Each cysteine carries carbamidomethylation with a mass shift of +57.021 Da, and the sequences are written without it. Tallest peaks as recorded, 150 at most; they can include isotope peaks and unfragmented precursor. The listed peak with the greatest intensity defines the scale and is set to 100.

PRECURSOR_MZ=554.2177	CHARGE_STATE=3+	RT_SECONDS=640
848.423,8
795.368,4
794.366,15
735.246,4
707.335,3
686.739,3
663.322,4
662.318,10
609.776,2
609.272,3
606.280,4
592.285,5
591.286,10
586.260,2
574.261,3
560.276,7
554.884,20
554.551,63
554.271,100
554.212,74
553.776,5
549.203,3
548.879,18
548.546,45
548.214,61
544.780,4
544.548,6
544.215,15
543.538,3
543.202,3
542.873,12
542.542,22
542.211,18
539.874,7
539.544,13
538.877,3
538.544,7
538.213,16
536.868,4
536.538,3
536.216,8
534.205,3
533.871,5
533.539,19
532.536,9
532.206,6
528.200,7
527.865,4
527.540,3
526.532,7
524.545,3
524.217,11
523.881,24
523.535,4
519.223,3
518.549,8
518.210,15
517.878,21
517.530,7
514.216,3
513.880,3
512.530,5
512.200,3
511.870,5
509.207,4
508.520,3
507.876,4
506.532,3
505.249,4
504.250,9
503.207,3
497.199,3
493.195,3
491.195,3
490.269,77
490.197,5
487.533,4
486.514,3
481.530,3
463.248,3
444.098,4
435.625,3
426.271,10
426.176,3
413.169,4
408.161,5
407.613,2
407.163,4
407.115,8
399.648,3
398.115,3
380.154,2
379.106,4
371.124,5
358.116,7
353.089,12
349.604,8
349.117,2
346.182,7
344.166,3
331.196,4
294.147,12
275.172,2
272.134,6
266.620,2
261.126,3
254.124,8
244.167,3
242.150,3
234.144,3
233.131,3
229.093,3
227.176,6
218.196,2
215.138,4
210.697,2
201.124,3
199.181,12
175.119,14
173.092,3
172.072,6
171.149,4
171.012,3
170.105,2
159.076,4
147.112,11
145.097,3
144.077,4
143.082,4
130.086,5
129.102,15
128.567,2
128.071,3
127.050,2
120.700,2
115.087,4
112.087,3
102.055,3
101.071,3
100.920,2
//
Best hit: NGGCDRDSVASGTGNR + a calcium ion in place of two protons (+37.947 Da) (site open) [90%]
Peak assignments: 175.119 is y1, 346.182 is y3, 504.250 is y5, 591.286 is y6, 662.318 is y7, 848.423 is y9, 560.276 is y11^2, 497.199 is y14^3, 172.072 is b2, 229.093 is b3, 349.604 is b6^2, 407.115 is b7^2, 686.739 is b14^2, 272.134 is y2-NH3, 574.261 is y6-NH3, 398.115 is b7-H2O^2, 735.246 is b15-NH3^2, 144.077 is a2, 548.214 is prec-H2O^3, 112.087 is imm R-NH3, 407.613 is b7^2 13C, 505.249 is y5 13C, 548.546 is prec-H2O^3 13C, 548.879 is prec-H2O^3 13C2, 592.285 is y6 13C, 663.322 is y7 13C

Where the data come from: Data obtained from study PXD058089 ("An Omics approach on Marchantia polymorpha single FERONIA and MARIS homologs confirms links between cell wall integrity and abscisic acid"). The biological source of the sample is Marchantia polymorpha. The sample: run type: fraction series; material: thallus with rhizoids; pooled conditions: Tak-1, Tak-2, Mpfer-1, Mpmri-1; extract: strong cation exchange fractionation; fraction: SCX fraction 5. Digested with trypsin. Acquired on Q Exactive Plus with HCD.